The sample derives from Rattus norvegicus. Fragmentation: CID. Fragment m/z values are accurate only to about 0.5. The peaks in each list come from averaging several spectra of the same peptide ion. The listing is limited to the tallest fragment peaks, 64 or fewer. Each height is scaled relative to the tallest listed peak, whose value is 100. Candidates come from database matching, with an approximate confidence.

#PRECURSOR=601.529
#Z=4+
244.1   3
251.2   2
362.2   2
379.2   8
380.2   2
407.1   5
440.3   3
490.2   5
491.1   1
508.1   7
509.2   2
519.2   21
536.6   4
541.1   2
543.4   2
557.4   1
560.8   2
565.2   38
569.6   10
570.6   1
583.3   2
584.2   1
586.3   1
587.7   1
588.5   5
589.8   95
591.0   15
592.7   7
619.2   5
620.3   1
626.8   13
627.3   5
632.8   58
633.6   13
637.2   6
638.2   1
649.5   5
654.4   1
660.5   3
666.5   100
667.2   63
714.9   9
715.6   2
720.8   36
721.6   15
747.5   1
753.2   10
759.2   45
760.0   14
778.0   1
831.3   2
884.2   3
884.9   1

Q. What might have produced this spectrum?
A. GADYTEPDSPREPPGGAHEPAPR, 0.99

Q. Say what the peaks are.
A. y4 = 440.3 | y11(2+) = 543.4 | y15(3+) = 519.2 | y17(2+) = 884.2 | y17(3+) = 589.8 | y18(3+) = 632.8 | y19(3+) = 666.5 | y20(3+) = 720.8 | y21(3+) = 759.2 | b3 = 244.1 | b4 = 407.1 | b5 = 508.1 | b6 = 637.2 | y18-H2O(3+) = 626.8 | y20-H2O(3+) = 714.9 | y21-H2O(3+) = 753.2 | b6-H2O = 619.2 | b8-H2O = 831.3 | b5+i = 509.2 | b6-H2O+i = 620.3 | b6+i = 638.2

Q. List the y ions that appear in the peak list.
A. y4, y11, y15, y17, y18, y19, y20 and y21.

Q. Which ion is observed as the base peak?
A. m/z: 666.5 | Ion: y19(3+) | Description: the last 19 residues (TEPDSPREPPGGAHEPAPR), charge 3+